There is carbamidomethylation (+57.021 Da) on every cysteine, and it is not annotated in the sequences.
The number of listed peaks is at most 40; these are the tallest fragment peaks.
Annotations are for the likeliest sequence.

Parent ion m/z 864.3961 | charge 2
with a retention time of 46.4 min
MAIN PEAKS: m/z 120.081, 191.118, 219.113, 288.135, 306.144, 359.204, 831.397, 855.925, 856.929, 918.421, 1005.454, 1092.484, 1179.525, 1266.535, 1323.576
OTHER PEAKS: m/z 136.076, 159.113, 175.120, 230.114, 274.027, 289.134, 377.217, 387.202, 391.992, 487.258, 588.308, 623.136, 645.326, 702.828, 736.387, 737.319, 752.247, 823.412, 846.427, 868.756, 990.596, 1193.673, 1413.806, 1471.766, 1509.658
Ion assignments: immonium F 120.08; y1 175.12; a2 191.12; b2 219.11; internal TQ 230.11; b3-H2O 288.14; b3 306.14; y3 359.20; b4-H2O 387.20; y4 487.26; y5 588.31; y6 645.33; y15-H2O^2 702.83; y8 831.40; y9 918.42; y10 1005.45; y11 1092.48; y12 1179.53; y13 1266.54; y14 1323.58; y16 1509.66
Hits: {"FASVGSSSSSGEGTQPSR": "99%"}
PTMs: none
Elemental formula: C69H110N22O30
Theoretical neutral mass: 1726.7758 Da
Share of listed intensity explained: 78%
Bond coverage: 14 of 17
Protein's organism: Homo sapiens

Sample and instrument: This one is from Homo sapiens. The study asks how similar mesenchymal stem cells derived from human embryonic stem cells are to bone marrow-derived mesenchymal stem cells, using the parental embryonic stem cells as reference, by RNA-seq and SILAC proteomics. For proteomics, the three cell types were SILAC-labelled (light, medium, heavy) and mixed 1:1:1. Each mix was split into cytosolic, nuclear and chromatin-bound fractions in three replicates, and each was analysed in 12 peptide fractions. The sample: material: cultured cells; method: SILAC triplex (light, medium, heavy), Q Exactive HCD DDA; mixed cell types: embryonic stem cells, embryonic stem cell-derived MSC, bone marrow-derived MSC; extract: cytosolic protein fraction; fraction: 5. The spectra were recorded with HCD fragmentation.